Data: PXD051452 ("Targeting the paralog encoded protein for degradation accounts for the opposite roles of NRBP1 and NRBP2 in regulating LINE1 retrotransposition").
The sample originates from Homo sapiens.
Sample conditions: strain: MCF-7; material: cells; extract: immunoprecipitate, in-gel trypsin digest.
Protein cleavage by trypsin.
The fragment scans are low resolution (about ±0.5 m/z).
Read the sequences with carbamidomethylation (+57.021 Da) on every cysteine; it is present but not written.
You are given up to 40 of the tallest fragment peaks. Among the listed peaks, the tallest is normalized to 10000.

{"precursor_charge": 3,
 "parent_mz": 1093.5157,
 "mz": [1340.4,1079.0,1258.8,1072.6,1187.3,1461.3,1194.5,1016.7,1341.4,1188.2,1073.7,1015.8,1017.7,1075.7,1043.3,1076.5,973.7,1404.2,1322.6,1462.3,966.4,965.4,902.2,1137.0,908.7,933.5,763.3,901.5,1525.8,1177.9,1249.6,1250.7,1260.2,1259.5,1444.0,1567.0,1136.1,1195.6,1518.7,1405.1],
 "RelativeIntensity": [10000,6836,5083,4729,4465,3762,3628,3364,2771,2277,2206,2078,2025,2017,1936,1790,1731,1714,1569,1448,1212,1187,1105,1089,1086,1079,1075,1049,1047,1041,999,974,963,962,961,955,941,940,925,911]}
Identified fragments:
933.5 y9
1194.5 y12
901.5 y17(2+)
965.4 y18(2+)
1072.6 y20(2+)
1137.0 y21(2+)
1187.3 y22(2+)
1258.8 y23(2+)
1340.4 y24(2+)
1404.2 y25(2+)
1461.3 y26(2+)
1525.8 y27(2+)
763.3 b6
1043.3 b17(2+)
1567.0 b28(2+)
1195.6 y12 iso1
Peptide call: DIENQYE(+14.02)TQITQIEHEVSSSGQEVQSSAK (fairly confident)
Mods: methylation on E7
Formula: C136H216N38O56
Theoretical neutral mass: 3277.5222 Da
Share of listed intensity explained: 51%
Backbone bonds with an ion: 13 of 28
From protein: Keratin, type I cytoskeletal 9 (KRT9, P35527)
Neutral mass: 3277.525 Da
Order taken from the database: D1-I2, I10-T11, I13-V17, G21-A28